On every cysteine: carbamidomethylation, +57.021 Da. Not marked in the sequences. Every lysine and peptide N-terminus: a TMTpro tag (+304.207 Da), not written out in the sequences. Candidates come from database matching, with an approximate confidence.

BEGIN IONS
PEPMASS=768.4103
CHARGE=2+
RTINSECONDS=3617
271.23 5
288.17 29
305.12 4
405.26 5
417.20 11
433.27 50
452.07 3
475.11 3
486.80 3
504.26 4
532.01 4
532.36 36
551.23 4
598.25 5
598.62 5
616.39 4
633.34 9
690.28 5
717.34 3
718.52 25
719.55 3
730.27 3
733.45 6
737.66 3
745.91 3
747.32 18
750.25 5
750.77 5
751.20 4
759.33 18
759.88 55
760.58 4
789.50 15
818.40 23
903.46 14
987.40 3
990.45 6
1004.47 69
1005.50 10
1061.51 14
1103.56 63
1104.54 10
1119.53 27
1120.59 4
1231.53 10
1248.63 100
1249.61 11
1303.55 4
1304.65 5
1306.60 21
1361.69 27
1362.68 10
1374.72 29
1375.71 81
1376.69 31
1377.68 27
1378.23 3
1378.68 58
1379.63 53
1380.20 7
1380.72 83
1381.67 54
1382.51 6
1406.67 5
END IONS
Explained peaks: 288.17 [y2 +IR], 417.20 [y3 +E], 633.34 [y5 +SE], 747.32 [y6 +N], 818.40 [y7 +A], 1004.47 [y8 +W], 1103.56 [y9 +V], 433.27 [b1 +Q], 532.36 [b2 +V], 718.52 [b3 +W], 789.50 [b4 +A], 903.46 [b5 +N], 990.45 [b6 +S], 1119.53 [b7 +E], 1248.63 [b8 +E], 1361.69 [b9 +I], 271.23 [y2-NH3], 730.27 [y6-NH3], 987.40 [y8-NH3], 1231.53 [b8-NH3], 405.26 [a1], 504.26 [a2], 690.28 [a3], 759.88 [precursor-H2O²⁺], 719.55 [b3 M+1], 1005.50 [y8 M+1], 1104.54 [y9 M+1], 1120.59 [b7 M+1], 1249.61 [b8 M+1], 1362.68 [b9 M+1]
Candidate sequences:
1. QVWANSEEIR (99%)
Elemental formula: C61[13C]7H107N17[15N]2O21 | Theoretical neutral mass: 1534.8064 Da | Precursor mass error: -0.3 ppm | Intensity explained: 54% | Cleavages seen: 9 of 9 | Source protein: 2',3'-cyclic-nucleotide 2'-phosphodiesterase (KY5_1974, A0A291Q5V7) | Location: 558-567 | Organism: Streptomyces formicae

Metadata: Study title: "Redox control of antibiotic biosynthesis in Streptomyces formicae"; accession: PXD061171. Derived from Streptomyces formicae. The sample: material: whole-cell biomass; medium: SFM agar; time: 5 days growth. Proteins were digested with trypsin. Instrument used: Orbitrap Eclipse. Fragmentation used: CID. Expect fragment mass errors of up to 0.5 m/z.